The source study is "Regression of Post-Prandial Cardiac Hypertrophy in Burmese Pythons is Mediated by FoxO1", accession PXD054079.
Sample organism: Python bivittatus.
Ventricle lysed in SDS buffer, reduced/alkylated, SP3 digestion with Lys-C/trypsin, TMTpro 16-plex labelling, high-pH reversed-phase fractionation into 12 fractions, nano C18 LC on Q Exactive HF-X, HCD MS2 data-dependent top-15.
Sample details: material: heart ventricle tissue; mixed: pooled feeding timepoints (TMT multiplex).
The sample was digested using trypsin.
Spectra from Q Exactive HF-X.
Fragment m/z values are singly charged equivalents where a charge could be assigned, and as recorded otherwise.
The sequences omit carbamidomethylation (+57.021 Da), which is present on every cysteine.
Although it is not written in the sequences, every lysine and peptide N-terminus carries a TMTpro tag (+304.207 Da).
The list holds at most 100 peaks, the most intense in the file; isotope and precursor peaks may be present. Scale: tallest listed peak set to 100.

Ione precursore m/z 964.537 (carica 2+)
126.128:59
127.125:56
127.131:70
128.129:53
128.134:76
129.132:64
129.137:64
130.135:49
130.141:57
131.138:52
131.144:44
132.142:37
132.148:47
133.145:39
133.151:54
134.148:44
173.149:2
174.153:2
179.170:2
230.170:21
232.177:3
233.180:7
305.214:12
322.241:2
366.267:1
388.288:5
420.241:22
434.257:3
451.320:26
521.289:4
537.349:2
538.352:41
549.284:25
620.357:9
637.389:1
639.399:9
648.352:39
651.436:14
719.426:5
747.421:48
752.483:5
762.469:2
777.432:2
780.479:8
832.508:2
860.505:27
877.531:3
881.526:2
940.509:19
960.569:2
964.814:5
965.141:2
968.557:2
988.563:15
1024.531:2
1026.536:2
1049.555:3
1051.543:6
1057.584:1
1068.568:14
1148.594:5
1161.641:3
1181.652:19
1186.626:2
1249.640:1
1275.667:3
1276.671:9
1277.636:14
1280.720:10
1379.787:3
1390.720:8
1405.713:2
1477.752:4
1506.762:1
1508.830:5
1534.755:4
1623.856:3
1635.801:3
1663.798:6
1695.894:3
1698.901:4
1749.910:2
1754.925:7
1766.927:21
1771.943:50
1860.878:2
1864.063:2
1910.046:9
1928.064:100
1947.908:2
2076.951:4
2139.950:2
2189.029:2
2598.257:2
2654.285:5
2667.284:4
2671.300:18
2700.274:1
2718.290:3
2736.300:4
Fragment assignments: y1 +K at 451.320, y2 +S at 538.352, y3 +I at 651.436, y4 +E at 780.479, y5 +C at 940.509, y6 +Q at 1068.568, y7 +L at 1181.652, y8 +V at 1280.720, y9 +V at 1379.787, y10 +E at 1508.830, b1 +D at 420.241, b2 +E at 549.284, b3 +V at 648.352, b4 +V at 747.421, b5 +L at 860.505, b6 +Q at 988.563, b7 +C at 1148.594, b8 +E at 1277.636, b9 +I at 1390.720, b10 +S at 1477.752, y4-H2O at 762.469, y6-NH3 at 1051.543, a2 at 521.289, a3 at 620.357, a4 at 719.426, a5 at 832.508, a6 at 960.569, a8 at 1249.640, precursor at 1928.064, whole tag at 305.214, tag reporter at 126.128, tag reporter at 127.125, tag reporter at 127.131, tag reporter at 128.129, tag reporter at 128.134, tag reporter at 129.132, tag reporter at 129.137, tag reporter at 130.135, tag reporter at 130.141, tag reporter at 131.138, tag reporter at 131.144, tag reporter at 132.142, tag reporter at 132.148, tag reporter at 133.145, tag reporter at 133.151, tag reporter at 134.148
Candidate peptides:
* DEVVLQCEISK (confidence 0.99)
Theoretical neutral mass: 1927.0582 Da
Matched intensity: 84%
Protein match: Titin (TTN, A0A9F5I8Y1)
Location: 11325-11335
Protein's organism: Python bivittatus